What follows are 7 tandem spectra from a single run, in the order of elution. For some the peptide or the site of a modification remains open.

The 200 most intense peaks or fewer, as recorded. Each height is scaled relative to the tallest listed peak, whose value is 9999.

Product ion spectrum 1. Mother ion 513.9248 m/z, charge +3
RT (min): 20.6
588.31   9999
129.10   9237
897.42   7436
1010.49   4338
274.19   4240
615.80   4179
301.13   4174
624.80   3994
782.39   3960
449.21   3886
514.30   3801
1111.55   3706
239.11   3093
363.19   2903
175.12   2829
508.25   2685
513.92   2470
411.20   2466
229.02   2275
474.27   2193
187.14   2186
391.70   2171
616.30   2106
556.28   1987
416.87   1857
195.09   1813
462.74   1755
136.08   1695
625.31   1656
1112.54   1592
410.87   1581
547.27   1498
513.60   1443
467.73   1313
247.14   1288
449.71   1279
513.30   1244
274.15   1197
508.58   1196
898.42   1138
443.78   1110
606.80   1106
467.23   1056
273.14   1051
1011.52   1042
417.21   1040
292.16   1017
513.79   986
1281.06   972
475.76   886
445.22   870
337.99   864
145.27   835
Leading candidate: KYHTIN(deam)GHNAEVR
Probability correct: 99%
Elemental formula: C66H102N22O21
Protein match: Heterogeneous nuclear ribonucleoproteins A2/B1 (HNRNPA2B1, P22626)
Residues whose order the peaks leave open: K1-Y2, A10-E11
Labelled peaks: 136.08 Y immonium | 175.12 y1 | 195.09 int GH | 239.11 int HT | 274.15 b2-H2O | 274.19 y2 | 292.16 b2 | 301.13 int YH | 363.19 y6++ | 391.70 y7++ | 416.87 y11+++ | 417.21 y11+++ M+1 | 449.21 y8++ | 449.71 y8++ M+1 | 467.73 b8-H2O++ | 474.27 y4 | 508.25 precursor-NH3+++ | 508.58 precursor-NH3+++ M+1 | 513.92 precursor+++ | 547.27 y10-H2O++ | 556.28 y10++ | 588.31 y5 | 615.80 y11-H2O++ | 624.80 y11++ | 625.31 y11++ M+1 | 782.39 y7 | 897.42 y8 | 898.42 y8 M+1 | 1010.49 y9 | 1111.55 y10

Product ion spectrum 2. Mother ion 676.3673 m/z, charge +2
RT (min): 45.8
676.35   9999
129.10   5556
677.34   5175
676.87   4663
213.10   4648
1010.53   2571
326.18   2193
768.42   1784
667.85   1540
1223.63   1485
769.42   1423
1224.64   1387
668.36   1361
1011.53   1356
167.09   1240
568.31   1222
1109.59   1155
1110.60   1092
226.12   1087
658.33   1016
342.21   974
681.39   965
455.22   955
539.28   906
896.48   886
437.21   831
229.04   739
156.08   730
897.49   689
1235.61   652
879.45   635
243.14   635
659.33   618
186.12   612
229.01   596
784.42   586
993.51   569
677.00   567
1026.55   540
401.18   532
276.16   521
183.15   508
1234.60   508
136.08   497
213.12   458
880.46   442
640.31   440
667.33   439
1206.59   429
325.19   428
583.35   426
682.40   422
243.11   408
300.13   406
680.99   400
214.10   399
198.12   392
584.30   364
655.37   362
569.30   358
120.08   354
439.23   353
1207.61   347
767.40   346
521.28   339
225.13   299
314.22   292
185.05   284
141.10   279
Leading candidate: KNVNQSLLELH(cam)
Probability correct: 75%
Close rivals: anything else, probability 25%
Labelled peaks: 213.10 y1 | 214.10 y1 M+1 | 225.13 b2-H2O | 226.12 b2-NH3 | 243.14 b2 | 314.22 a3 | 325.19 b3-NH3 | 326.18 y2 | 342.21 b3 | 437.21 y3-H2O | 439.23 b4-NH3 | 455.22 y3 | 568.31 y4 | 569.30 y4 M+1 | 584.30 b5 | 667.85 precursor-NH3++ | 668.36 precursor-NH3++ M+1 | 681.39 y5 | 682.40 y5 M+1 | 767.40 b7-NH3 | 768.42 y6 | 769.42 y6 M+1 | 784.42 b7 | 879.45 y7-NH3 | 880.46 y7-NH3 M+1 | 896.48 y7 | 897.49 b8 | 993.51 y8-NH3 | 1010.53 y8 | 1026.55 b9 | 1109.59 y9 | 1110.60 y9 M+1 | 1206.59 y10-NH3 | 1223.63 y10 | 1224.64 y10 M+1

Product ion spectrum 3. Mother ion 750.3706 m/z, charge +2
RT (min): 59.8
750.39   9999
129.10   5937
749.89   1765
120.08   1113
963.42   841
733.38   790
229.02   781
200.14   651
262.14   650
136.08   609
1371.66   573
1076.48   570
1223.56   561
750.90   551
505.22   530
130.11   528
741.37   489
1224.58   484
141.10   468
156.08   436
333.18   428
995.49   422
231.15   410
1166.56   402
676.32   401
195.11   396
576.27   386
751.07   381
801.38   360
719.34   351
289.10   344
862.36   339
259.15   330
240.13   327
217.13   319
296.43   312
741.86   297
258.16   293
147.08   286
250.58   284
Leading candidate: KFFLC(cam)QVAGDAKD with an M+1 precursor
Probability correct: 99%
Elemental formula: C67H103N17O20S
Protein match: Neural cell adhesion molecule 1 (NCAM1, P13591)
Residues whose order the peaks leave open: K1-F2, C5-V7, G9-D10, K12-D13
Labelled peaks: 120.08 F immonium | 258.16 b2-H2O | 259.15 b2-NH3 | 262.14 y2 | 333.18 y3 | 505.22 y5 | 576.27 y6 | 741.37 precursor-NH3++ | 963.42 y9 | 1076.48 y10 | 1166.56 b10 | 1223.56 y11

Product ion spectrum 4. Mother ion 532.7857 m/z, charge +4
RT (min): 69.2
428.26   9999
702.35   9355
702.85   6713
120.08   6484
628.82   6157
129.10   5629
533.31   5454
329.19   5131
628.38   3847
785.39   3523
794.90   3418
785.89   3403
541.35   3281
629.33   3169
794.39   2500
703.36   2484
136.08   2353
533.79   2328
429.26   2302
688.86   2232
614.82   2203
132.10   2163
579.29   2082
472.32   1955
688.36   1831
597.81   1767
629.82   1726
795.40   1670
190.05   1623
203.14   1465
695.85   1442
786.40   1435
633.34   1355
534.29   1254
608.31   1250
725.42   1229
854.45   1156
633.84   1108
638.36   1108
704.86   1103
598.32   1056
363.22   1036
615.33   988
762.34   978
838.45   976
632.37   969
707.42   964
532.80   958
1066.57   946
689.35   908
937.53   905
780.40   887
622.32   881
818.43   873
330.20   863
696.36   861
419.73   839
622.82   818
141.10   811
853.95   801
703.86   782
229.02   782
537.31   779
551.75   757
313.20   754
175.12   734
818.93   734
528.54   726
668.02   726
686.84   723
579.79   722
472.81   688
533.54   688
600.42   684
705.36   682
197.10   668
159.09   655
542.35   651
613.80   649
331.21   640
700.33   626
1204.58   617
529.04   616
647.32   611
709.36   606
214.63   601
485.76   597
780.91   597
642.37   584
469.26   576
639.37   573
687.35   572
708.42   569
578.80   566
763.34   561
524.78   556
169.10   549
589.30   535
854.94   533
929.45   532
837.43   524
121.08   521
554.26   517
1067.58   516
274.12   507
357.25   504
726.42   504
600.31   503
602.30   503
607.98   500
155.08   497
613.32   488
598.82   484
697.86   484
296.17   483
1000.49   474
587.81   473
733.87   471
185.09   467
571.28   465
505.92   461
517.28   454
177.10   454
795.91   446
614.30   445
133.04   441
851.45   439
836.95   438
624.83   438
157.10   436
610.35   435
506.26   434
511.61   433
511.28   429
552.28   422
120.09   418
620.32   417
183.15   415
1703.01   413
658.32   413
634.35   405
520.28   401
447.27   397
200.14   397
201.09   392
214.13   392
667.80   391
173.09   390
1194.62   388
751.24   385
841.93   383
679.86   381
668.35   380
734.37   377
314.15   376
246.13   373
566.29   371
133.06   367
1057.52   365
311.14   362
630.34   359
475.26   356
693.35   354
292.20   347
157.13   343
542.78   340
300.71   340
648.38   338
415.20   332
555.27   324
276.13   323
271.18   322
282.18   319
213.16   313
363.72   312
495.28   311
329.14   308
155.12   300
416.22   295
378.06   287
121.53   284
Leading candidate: KAGFAGDDAPRAVFPSIVGRP
Probability correct: 90%
Elemental formula: C96H150N28O27
Residues whose order the peaks leave open: K1-A2, G3-A5, G6-D7, P10-A12, G19-P21
Labelled peaks: 120.08 b3-H2O++ | 129.10 int VG-CO | 141.10 int AP-CO | 157.10 int VG | 169.10 int AP | 185.09 int PS | 200.14 b2 | 213.16 int IV | 214.13 int GR | 214.63 y4++ | 271.18 y5++ | 276.13 int AGF | 313.20 int VGR | 329.19 y3 | 330.20 y3 M+1 | 363.22 y7++ | 428.26 y4 | 429.26 y4 M+1 | 447.27 a5 | 475.26 b5 | 528.54 precursor-NH3++++ | 541.35 y5 | 542.35 y5 M+1 | 579.29 b12++ | 579.79 b12++ M+1 | 620.32 b13-NH3++ | 628.38 y6 | 628.82 b13++ | 647.32 b7 | 648.38 y12++ | 693.35 b14-H2O++ | 702.35 b14++ | 702.85 b14++ M+1 | 703.36 b14++ M+2 | 703.86 b14++ M+3 | 707.42 y7-H2O | 708.42 y7-H2O M+1 | 725.42 y7 | 726.42 y7 M+1 | 762.34 b8 | 763.34 b8 M+1 | 785.39 b16-H2O++ | 785.89 b16-H2O++ M+1 | 786.40 b16-H2O++ M+2 | 794.39 b16++ | 794.90 b16++ M+1 | 795.40 b16++ M+2 | 795.91 b16++ M+3 | 818.43 y16-H2O++ | 818.93 y16-H2O++ M+1 | 841.93 b17-H2O++ | 853.95 y17-H2O++ | 854.45 y17-NH3++

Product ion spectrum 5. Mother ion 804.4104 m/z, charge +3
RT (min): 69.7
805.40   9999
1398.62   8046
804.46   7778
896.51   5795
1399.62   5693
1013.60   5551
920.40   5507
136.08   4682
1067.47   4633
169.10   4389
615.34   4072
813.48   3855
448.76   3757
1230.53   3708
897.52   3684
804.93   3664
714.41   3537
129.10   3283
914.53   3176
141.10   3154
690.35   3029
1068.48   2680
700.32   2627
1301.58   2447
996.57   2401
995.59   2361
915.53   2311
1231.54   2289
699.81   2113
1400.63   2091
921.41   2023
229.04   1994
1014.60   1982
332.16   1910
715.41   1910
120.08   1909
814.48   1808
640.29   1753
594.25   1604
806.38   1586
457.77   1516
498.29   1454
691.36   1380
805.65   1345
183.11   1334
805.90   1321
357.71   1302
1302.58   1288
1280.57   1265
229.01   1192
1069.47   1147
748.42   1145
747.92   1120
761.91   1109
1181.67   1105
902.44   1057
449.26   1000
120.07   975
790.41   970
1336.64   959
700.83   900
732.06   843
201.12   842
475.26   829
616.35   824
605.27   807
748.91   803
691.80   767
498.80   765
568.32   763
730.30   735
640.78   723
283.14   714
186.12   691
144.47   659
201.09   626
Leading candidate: KTVTNAVVTVPAYFN(deam)DSQRQAT
Probability correct: 95%
Elemental formula: C105H167N29O36
Protein match: Heat shock cognate 71 kDa protein (HSPA8, P11142)
Residues whose order the peaks leave open: K1-A6, N15-D16, S17-Q18, R19-A21
Labelled peaks: 120.07 y1 | 120.08 F immonium | 136.08 Y immonium | 141.10 int PA-CO | 169.10 int PA | 183.11 int TV-H2O | 201.12 int TV | 332.16 int PAY | 357.71 b7++ | 448.76 b9-H2O++ | 457.77 b9++ | 475.26 y4 | 498.29 b10-H2O++ | 594.25 int PAYFN(deam) | 615.34 b6 | 690.35 y6 | 699.81 y12++ | 700.32 y12++ M+1 | 714.41 b7 | 715.41 b7 M+1 | 813.48 b8 | 814.48 b8 M+1 | 896.51 b9-H2O | 897.52 b9-H2O M+1 | 914.53 b9 | 920.40 y8 | 995.59 b10-H2O | 996.57 b10-NH3 | 1013.60 b10 | 1014.60 b10 M+1 | 1067.47 y9 | 1181.67 b12 | 1230.53 y10 | 1231.54 y10 M+1 | 1301.58 y11 | 1302.58 y11 M+1 | 1398.62 y12 | 1399.62 y12 M+1 | 1400.63 y12 M+2

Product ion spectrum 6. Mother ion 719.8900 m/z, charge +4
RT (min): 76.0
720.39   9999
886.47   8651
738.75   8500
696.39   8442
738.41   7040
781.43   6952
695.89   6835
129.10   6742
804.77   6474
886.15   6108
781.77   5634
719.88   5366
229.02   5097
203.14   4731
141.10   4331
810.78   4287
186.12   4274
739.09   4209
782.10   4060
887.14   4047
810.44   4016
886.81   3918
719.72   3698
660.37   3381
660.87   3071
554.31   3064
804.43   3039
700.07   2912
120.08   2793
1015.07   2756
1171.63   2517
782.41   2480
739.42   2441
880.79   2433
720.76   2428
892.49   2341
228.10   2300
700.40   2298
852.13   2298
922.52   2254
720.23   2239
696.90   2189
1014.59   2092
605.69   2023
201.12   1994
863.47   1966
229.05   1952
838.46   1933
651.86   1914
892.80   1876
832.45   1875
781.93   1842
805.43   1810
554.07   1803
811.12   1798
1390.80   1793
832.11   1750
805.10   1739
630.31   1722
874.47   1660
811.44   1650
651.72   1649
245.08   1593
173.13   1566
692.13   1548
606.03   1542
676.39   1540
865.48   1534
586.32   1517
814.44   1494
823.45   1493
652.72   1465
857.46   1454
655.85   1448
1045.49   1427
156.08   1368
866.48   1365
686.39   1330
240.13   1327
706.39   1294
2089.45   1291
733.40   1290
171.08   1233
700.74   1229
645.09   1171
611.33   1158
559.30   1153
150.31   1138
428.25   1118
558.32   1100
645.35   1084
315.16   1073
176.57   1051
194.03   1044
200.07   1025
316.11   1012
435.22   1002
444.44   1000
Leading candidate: (cam)-KELSDIAHRIVAPGKGILAADESTGSIA
Probability correct: 50%
Close rivals: K(cam)ELSDIAHRIVAPGKGILAADESTGSIA, probability 15%; KE(cam)LSDIAHRIVAPGKGILAADESTGSIA, probability 15%; anything else, probability 20%
The peaks do not settle the modification site.
Protein match: Fructose-bisphosphate aldolase A (ALDOA, P04075)
Labelled peaks (first sequence): 186.12 b1 | 203.14 y2 | 315.16 b2 | 316.11 int ADE | 428.25 b3 | 554.31 b9++ | 558.32 b15+++ | 630.31 b5 | 651.86 b11-NH3++ | 660.37 b11++ | 660.87 b11++ M+1 | 676.39 b19+++ | 695.89 b12++ | 696.39 b12++ M+1 | 696.90 b12++ M+2 | 700.07 b20+++ | 738.41 b21+++ | 738.75 b21+++ M+1 | 739.09 b21+++ M+2 | 739.42 b21+++ M+3 | 781.43 b22+++ | 781.77 b22+++ M+1 | 782.10 b22+++ M+2 | 810.44 b23+++ | 810.78 b23+++ M+1 | 811.12 b23+++ M+2 | 814.44 b7 | 865.48 b16++ | 1171.63 b22++ | 1390.80 b12

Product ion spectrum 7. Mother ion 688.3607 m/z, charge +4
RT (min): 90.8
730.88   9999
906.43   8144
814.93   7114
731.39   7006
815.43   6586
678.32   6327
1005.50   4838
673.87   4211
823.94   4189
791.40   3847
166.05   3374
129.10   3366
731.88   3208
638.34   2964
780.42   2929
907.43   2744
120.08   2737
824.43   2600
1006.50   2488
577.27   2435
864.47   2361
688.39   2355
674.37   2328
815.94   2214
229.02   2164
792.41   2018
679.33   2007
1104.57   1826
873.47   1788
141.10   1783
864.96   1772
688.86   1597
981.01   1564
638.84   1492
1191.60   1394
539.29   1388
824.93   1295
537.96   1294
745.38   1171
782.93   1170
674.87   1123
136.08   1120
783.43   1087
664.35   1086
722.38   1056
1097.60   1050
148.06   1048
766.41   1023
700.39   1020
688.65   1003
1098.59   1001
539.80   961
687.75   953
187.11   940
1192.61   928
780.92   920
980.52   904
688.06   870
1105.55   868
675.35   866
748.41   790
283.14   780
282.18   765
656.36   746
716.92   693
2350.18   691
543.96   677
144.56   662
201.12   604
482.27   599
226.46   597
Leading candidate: GKLTGM(ox)AFRVPTANVSVVDLTC(cam)RLE
Probability correct: 65%
Close rivals: anything else, probability 35%
Labelled peaks: 120.08 F immonium | 141.10 b3-H2O++ | 148.06 y1 | 187.11 int VS | 282.18 b3-NH3 | 539.29 b10++ | 577.27 y4 | 638.34 b12++ | 638.84 b12++ M+1 | 673.87 b13++ | 674.37 b13++ M+1 | 674.87 b13++ M+2 | 675.35 b7 | 678.32 y5 | 722.38 b14-NH3++ | 730.88 b14++ | 731.39 b14++ M+1 | 731.88 b14++ M+2 | 780.42 b15++ | 780.92 b15++ M+1 | 791.40 y6 | 792.41 y6 M+1 | 814.93 b16-H2O++ | 815.43 b16-H2O++ M+1 | 823.94 b16++ | 824.43 b16++ M+1 | 824.93 b16++ M+2 | 864.47 b17-H2O++ | 864.96 b17-H2O++ M+1 | 873.47 b17++ | 906.43 y7 | 907.43 y7 M+1 | 980.52 b19++ | 1005.50 y8 | 1006.50 y8 M+1 | 1104.57 y9 | 1191.60 y10 | 1192.61 y10 M+1

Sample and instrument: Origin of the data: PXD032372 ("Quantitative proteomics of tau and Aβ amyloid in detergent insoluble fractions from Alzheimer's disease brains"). In terms of species, the sample is from Homo sapiens. The sample: material: frontal cortex; clinical group: Alzheimer's disease. The peptides result from digestion with Lys-N. Tandem mass spectra were obtained on Orbitrap Eclipse by means of HCD fragmentation.